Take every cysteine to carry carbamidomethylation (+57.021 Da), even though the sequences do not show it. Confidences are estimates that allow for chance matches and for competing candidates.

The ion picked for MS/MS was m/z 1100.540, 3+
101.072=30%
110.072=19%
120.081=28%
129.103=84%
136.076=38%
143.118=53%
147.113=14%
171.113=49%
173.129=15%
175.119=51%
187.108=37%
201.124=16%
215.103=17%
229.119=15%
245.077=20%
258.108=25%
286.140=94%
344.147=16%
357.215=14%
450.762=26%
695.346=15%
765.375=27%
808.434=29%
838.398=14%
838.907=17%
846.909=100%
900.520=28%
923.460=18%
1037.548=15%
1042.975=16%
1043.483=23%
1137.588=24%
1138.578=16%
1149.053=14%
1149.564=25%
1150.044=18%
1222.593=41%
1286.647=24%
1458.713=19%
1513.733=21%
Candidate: GLDVEDVKFVINYDYPNSSEDYVHRIGR - highly likely, 90%
Modified residues: none
Protein's organism: Homo sapiens
Precursor neutral mass: 3298.598 Da
Order taken from the database: G1-L2, V4-K8, V10-I11, N12-D14, P16-D21, Y22-G27
What each peak is: 846.909 [y14²⁺] | 286.140 [b3] | 143.118 [a2] | 175.119 [y1] | 171.113 [b2] | 1222.593 [y20²⁺] | 136.076 [immonium Y] | 187.108 [int(DV-CO)] | 900.520 [y7] | 120.081 [immonium F] | 765.375 [y13²⁺] | 450.762 [y7²⁺] | 1149.564 [y19²⁺ 13C] | 1043.483 [y17²⁺ 13C] | 245.077 [int(ED)] | 110.072 [immonium H] | 838.907 [y14-NH3²⁺ 13C] | 215.103 [int(DV)] | 1042.975 [y17²⁺] | 344.147 [int(DVE)] | 201.124 [int(LD-CO)] | 229.119 [int(LD)] | 1149.053 [y19²⁺] | 838.398 [y14-NH3²⁺]

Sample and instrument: In terms of species, the sample is from Homo sapiens. Experimental condition: material: peripheral blood mononuclear cells; treatment: inflammatory stimulation plus dexamethasone; extract: nuclear proteins; method: Q Exactive LC-MS/MS. The sample was digested using trypsin. Fragmentation technique: HCD.